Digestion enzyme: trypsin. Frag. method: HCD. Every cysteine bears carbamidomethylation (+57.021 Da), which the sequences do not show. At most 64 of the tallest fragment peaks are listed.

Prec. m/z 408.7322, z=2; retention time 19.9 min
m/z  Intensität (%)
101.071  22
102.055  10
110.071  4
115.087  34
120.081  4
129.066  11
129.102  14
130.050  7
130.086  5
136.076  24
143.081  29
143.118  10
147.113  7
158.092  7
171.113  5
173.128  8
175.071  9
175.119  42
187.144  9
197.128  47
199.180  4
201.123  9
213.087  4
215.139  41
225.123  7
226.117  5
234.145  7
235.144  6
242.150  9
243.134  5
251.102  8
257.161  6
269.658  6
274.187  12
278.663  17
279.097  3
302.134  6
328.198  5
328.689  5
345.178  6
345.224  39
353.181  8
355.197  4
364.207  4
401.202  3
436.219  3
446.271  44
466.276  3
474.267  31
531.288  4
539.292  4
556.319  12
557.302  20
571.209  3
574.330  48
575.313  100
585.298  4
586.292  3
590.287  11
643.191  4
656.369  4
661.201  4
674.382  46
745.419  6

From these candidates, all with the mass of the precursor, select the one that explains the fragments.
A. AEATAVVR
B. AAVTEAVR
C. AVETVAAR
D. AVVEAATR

Answer: B
Matched b and y ion counts: 3 for A, 9 for B, 4 for C and 3 for D.

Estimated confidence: 90%
Annotated peaks: 102.055 = E immonium, 115.087 = a2, 143.081 = b2, 143.118 = internal AV-CO, 158.092 = y1-NH3, 171.113 = internal AV, 173.128 = internal VT-CO, 175.119 = y1, 201.123 = internal VT, 242.150 = b3, 257.161 = y2-NH3, 274.187 = y2, 302.134 = internal TEA, 328.198 = y3-NH3, 328.689 = y6-H2O++, 345.224 = y3, 364.207 = y7-H2O++, 401.202 = internal AVTE, 474.267 = y4, 557.302 = y5-H2O, 575.313 = y5, 656.369 = y6-H2O, 674.382 = y6, 745.419 = y7